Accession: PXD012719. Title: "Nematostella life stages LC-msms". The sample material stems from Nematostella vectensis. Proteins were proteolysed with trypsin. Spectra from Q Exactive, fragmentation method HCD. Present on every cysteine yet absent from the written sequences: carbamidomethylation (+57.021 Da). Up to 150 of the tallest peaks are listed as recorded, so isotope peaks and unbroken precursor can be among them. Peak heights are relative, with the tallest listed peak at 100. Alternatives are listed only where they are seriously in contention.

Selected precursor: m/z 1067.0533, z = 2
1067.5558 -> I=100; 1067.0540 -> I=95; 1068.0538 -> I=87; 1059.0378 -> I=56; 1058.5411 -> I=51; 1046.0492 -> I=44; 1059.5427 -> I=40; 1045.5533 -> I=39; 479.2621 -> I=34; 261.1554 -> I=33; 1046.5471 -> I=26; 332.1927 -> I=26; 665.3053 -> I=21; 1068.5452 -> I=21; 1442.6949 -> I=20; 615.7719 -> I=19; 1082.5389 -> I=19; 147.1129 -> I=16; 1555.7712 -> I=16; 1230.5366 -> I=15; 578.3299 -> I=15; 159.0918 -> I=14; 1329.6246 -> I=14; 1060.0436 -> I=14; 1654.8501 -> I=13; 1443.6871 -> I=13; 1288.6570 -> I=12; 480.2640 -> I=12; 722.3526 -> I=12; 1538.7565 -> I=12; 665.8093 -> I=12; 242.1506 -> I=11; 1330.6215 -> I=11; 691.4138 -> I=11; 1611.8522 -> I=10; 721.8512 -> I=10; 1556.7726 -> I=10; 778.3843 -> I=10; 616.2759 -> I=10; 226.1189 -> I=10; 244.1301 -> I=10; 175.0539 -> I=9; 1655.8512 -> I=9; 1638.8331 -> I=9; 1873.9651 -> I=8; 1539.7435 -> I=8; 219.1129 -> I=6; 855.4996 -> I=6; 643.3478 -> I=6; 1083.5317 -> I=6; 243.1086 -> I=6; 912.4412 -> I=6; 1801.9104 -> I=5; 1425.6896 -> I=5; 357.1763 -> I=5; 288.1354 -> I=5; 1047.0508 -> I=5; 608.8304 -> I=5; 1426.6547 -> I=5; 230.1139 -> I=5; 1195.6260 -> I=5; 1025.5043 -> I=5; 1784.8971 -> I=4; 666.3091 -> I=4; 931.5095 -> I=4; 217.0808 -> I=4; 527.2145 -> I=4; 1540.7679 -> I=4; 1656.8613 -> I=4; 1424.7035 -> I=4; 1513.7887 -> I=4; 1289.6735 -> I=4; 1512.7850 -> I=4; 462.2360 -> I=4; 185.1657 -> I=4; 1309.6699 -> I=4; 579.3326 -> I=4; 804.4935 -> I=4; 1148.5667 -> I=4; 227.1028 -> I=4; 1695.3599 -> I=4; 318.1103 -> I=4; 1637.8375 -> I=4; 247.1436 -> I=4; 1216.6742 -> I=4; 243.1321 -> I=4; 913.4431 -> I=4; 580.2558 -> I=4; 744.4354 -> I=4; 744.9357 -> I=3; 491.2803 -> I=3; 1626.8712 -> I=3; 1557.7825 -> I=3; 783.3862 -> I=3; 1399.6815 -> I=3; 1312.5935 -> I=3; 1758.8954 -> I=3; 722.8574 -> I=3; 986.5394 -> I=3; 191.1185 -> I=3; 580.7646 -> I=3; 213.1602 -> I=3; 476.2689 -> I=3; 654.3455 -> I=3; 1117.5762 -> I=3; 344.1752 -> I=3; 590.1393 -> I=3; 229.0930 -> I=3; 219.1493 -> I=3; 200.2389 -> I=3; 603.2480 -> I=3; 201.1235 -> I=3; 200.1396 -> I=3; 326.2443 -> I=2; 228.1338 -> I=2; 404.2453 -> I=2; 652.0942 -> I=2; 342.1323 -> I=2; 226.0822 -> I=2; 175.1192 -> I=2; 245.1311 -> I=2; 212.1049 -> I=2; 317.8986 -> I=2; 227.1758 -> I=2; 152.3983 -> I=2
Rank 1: (+43.01)-MLNEDELRDAVLLVFANK 0.75
Assignments:
y1 147.1129
y2 261.1554
y3 332.1927
y4 479.2621
y5 578.3299
y6 691.4138
y7 804.4935
y13^2 744.4354
b1 175.0539
b2 288.1354
b9^2 580.2558
b10 1230.5366
b10^2 615.7719
b11 1329.6246
b11^2 665.3053
b12 1442.6949
b12^2 721.8512
b13 1555.7712
b13^2 778.3843
b14 1654.8501
b15 1801.9104
y2-NH3 244.1301
y4-NH3 462.2360
b11-NH3 1312.5935
b12-H2O 1424.7035
b13-NH3 1538.7565
b14-NH3 1637.8375
b15-NH3 1784.8971
precursor-NH3^2 1058.5411
precursor^2 1067.0540
internal VL-CO 185.1657
internal FA-CO 191.1185
internal LN-CO 200.1396
internal VL 213.1602
internal FA 219.1129
internal VF-CO 219.1493
internal LL 227.1758
internal LN 228.1338
internal EL 243.1321
internal VF 247.1436
internal VLL 326.2443
internal LNE 357.1763
y2-NH3 isotope 245.1311
y4 isotope 480.2640
y5 isotope 579.3326
b10^2 isotope 616.2759
b11^2 isotope 665.8093
b11^2 2nd isotope 666.3091
b12^2 isotope 722.3526
b12^2 2nd isotope 722.8574
y13^2 isotope 744.9357
precursor-NH3^2 isotope 1059.0378
precursor-NH3^2 2nd isotope 1059.5427
precursor-NH3^2 3rd isotope 1060.0436
precursor^2 isotope 1067.5558
precursor^2 2nd isotope 1068.0538
b11 isotope 1330.6215
b12 isotope 1443.6871
b13 isotope 1556.7726
b13 2nd isotope 1557.7825
b14 isotope 1655.8512
b14 2nd isotope 1656.8613